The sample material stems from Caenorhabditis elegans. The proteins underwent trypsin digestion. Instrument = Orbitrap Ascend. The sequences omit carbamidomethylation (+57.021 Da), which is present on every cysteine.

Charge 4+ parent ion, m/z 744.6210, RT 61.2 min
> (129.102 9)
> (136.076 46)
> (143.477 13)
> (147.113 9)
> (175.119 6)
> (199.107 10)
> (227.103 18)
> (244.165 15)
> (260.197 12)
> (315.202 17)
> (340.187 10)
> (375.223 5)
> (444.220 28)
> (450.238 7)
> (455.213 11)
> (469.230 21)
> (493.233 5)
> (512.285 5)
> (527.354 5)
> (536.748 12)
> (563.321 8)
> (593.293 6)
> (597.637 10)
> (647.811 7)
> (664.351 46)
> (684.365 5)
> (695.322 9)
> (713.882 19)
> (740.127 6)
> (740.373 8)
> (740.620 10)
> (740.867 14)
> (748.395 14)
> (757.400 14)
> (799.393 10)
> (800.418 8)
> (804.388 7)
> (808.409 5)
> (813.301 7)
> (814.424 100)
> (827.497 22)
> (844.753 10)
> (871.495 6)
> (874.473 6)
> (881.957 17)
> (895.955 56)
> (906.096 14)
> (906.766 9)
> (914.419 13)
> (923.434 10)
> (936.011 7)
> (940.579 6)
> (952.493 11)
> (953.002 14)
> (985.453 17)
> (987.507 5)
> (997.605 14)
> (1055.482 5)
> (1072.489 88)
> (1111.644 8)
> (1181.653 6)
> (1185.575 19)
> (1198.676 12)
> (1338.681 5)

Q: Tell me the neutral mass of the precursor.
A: 2974.455 Da, obtained as 4 × (m/z − 1.00728).

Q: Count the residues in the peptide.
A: Residues: 27.

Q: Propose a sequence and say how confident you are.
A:
#1 RATDLRADLLSDVSNYISADDTAHDLK, firm, 99%

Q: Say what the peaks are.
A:
mz,ion
129.10,y1-H2O
136.08,immonium Y
147.11,y1
260.20,y2
375.22,y3
444.22,b4
450.24,b8^2+
493.23,y9^2+
512.29,y4
536.75,y10^2+
563.32,b10^2+
593.29,y11^2+
597.64,b16^3+
664.35,b12^2+
684.37,y6
713.88,b13^2+
740.13,parent-H2O^4+
740.37,parent-NH3^4+
740.62,parent-NH3^4+ isotope
740.87,parent-NH3^4+ 2nd isotope
748.40,b14-H2O^2+
757.40,b14^2+
799.39,y7
814.42,b15^2+
844.75,y23^3+
895.96,b16^2+
906.10,b25^3+
914.42,y8
952.49,b17^2+
953.00,b17^2+ isotope
985.45,y9
987.51,b18-NH3^2+
1072.49,y10
1185.58,y11

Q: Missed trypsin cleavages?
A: Uncut after R1 and R6; total 2.

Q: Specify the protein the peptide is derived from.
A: Condensin complex subunit dpy-26 (dpy-26, G5EGE9), residues 229 to 255.

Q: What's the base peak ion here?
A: The identity of the m/z 814.424 peak is b15^2+: the first 15 residues (RATDLRADLLSDVSN), charge 2+.